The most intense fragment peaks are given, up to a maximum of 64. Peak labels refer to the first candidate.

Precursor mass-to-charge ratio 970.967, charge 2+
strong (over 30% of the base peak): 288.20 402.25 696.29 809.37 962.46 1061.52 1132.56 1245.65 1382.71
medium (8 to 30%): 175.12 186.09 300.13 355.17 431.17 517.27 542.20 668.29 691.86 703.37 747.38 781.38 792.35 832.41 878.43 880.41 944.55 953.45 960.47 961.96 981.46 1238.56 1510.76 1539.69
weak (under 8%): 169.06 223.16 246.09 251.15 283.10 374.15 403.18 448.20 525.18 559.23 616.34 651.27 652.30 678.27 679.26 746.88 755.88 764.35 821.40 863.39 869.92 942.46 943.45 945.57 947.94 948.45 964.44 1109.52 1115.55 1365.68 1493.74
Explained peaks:
| m/z | ion |
|---|---|
| 175.12 | y(1) |
| 288.20 | y(2) |
| 402.25 | y(3) |
| 616.34 | y(5) |
| 703.37 | y(6) |
| 832.41 | y(7) |
| 960.47 | y(8) |
| 1061.52 | y(9) |
| 1132.56 | y(10) |
| 1245.65 | y(11) |
| 1382.71 | y(12) |
| 691.86 | y(12)++ |
| 1510.76 | y(13) |
| 755.88 | y(13)++ |
| 821.40 | y(14)++ |
| 878.43 | y(15)++ |
| 942.46 | y(16)++ |
| 186.09 | b(2) |
| 300.13 | b(3) |
| 431.17 | b(4) |
| 559.23 | b(5) |
| 696.29 | b(6) |
| 809.37 | b(7) |
| 880.41 | b(8) |
| 981.46 | b(9) |
| 1109.52 | b(10) |
| 1238.56 | b(11) |
| 1539.69 | b(14) |
| 943.45 | y(8)-NH3 |
| 1365.68 | y(12)-NH3 |
| 1493.74 | y(13)-NH3 |
| 746.88 | y(13)-H2O++ |
| 747.38 | y(13)-NH3++ |
| 869.92 | y(15)-NH3++ |
| 169.06 | b(2)-NH3 |
| 283.10 | b(3)-NH3 |
| 542.20 | b(5)-NH3 |
| 678.27 | b(6)-H2O |
| 679.26 | b(6)-NH3 |
| 792.35 | b(7)-NH3 |
| 863.39 | b(8)-NH3 |
| 403.18 | a(4) |
| 668.29 | a(6) |
| 781.38 | a(7) |
| 953.45 | a(9) |
| 961.96 | parent-H2O++ |
| 962.46 | parent-NH3++ |
| 223.16 | int(HL-CO) |
| 246.09 | int(NM) |
| 251.15 | int(HL) |
| 374.15 | int(QNM) |
Peptide call: GQNMQHLATQESVDNLR
Confidence: 99%
Mods: none
Cleavages seen: 15 of 16
Protein: t-SNARE coiled-coil homology domain-containing protein (GPY51_01375, A0A6L9JLG6)
Taxon: Photorhabdus laumondii
Observed mass: 1939.919 Da

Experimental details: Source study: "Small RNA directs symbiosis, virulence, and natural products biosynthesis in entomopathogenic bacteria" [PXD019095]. The sample analysed here came from Photorhabdus laumondii. enzyme=trypsin. Source instrument: Q Exactive.